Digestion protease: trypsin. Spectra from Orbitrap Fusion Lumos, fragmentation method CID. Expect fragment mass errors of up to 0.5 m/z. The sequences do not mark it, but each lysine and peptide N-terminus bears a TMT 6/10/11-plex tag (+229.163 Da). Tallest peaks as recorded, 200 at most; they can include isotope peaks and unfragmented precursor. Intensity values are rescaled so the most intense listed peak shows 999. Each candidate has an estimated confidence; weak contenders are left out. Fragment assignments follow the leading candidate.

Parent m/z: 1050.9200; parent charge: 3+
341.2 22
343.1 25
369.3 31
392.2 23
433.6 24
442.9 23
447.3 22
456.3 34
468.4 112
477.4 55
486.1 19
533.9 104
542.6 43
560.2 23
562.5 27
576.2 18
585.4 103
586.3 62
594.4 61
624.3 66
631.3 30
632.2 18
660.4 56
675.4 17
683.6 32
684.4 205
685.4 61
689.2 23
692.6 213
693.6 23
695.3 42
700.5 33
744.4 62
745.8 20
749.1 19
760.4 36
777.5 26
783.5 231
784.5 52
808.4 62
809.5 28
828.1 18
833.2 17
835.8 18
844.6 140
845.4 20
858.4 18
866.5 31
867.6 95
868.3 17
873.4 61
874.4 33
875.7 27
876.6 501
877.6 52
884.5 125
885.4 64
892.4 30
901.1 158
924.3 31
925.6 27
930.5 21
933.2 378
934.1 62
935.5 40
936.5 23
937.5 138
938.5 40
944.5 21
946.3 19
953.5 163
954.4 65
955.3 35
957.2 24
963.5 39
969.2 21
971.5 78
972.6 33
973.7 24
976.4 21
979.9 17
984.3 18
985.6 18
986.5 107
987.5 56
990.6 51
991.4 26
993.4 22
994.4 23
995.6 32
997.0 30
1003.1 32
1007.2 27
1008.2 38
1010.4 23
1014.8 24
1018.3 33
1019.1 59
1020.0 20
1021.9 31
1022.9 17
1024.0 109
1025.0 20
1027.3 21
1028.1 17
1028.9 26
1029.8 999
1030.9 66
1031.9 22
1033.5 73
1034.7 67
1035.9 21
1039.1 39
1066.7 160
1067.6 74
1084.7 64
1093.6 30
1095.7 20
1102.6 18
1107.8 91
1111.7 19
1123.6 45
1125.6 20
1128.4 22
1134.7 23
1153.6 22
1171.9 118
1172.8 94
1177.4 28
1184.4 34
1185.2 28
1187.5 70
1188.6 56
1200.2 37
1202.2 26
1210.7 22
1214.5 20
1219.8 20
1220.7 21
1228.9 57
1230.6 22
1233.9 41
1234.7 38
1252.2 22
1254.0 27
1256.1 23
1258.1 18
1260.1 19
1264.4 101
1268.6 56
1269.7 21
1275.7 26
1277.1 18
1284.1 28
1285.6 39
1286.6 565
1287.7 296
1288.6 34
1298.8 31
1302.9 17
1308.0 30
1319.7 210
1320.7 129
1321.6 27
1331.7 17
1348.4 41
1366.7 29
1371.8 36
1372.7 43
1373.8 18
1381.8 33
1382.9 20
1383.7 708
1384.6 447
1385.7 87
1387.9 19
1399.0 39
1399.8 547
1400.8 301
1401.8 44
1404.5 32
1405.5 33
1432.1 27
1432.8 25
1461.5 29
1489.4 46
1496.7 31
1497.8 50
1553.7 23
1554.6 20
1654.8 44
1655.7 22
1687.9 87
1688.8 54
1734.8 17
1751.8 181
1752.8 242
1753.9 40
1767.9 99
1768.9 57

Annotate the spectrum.
624.3: y5 | 695.3: y6 | 808.4: y7 | 937.5: y8 | 1187.5: y10 | 1286.6: y11 | 1383.7: y12 | 692.6: y12^2+ | 1553.7: y14 | 1654.8: y15 | 1751.8: y16 | 876.6: y16^2+ | 343.1: b1 | 456.3: b2 | 585.4: b3 | 684.4: b4 | 783.5: b5 | 971.5: b7 | 1084.7: b8 | 1399.8: b11 | 1767.9: b15 | 1107.8: b19^2+ | 1171.9: b20^2+ | 1264.4: b22^2+ | 867.6: y16-H2O^2+ | 866.5: b6-H2O | 953.5: b7-H2O | 1066.7: b8-H2O | 884.5: b6 or b15^2+ | 933.2: b16^2+ or y17^2+ | 685.4: b4 isotope | 784.5: b5 isotope | 809.5: y7 isotope | 938.5: y8 isotope | 954.4: b7-H2O isotope | 972.6: b7 isotope | 1067.6: b8-H2O isotope | 1188.6: y10 isotope | 1287.7: y11 isotope | 1384.6: y12 isotope | 1400.8: b11 isotope | 1554.6: y14 isotope | 1655.7: y15 isotope | 1752.8: y16 isotope | 1768.9: b15 isotope

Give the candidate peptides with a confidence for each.
LLEVVTSISDIPTGIPVHLELASM[Oxidation]TNR (99%)

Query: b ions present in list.
b1, b2, b3, b4, b5, b7, b8, b11, b15, b19, b20 and b22.